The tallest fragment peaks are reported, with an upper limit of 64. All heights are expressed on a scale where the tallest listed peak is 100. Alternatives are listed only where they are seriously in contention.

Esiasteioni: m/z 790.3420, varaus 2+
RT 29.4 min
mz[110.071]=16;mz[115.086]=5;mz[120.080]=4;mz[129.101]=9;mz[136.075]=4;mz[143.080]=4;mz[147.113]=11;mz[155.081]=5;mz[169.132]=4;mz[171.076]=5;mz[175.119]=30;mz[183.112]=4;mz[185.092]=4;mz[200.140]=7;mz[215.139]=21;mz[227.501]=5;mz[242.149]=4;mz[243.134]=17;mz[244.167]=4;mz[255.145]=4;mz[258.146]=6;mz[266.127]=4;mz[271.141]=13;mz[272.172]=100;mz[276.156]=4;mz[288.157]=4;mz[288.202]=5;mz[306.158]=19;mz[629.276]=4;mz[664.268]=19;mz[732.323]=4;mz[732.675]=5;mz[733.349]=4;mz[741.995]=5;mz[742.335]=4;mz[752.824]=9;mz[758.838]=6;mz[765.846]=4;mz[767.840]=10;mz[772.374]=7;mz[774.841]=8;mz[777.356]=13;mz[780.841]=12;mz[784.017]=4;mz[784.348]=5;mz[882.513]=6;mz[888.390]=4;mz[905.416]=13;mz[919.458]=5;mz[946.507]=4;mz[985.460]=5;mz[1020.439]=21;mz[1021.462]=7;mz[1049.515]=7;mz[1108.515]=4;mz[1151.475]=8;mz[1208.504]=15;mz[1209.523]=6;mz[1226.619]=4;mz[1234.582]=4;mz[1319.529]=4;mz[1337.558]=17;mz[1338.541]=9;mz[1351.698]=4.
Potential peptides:
#1 IEEGMDQINEDMR - 99%
Modifications: none
Calculated mass: 1578.6654 Da
Precursor mass error: +2.6 ppm
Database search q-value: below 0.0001
Protein: Synaptosomal-associated protein (SNAP23, A0ABZ3NNG4)
Protein positions: 55-67
Taxon: Bos taurus
Neutral mass: 1578.669 Da
Residues the ladder does not order: I1-E2, N9-D11
Explained peaks: 175.12 y1+, 215.14 a2+, 243.13 b2+, 306.16 y2+, 664.27 y5+, 777.36 y6+, 888.39 y7-NH3+, 905.42 y7+, 1020.44 y8+, 1151.48 y9+, 1208.50 y10+, 1319.53 y11-H2O+, 1337.56 y11+

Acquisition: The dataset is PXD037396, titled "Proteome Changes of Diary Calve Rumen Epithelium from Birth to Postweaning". The sample was taken from Bos taurus. The sample: strain: Holstein; material: rumen epithelium. Protease: trypsin. Fragmentation by HCD; spectra measured on Q Exactive HF.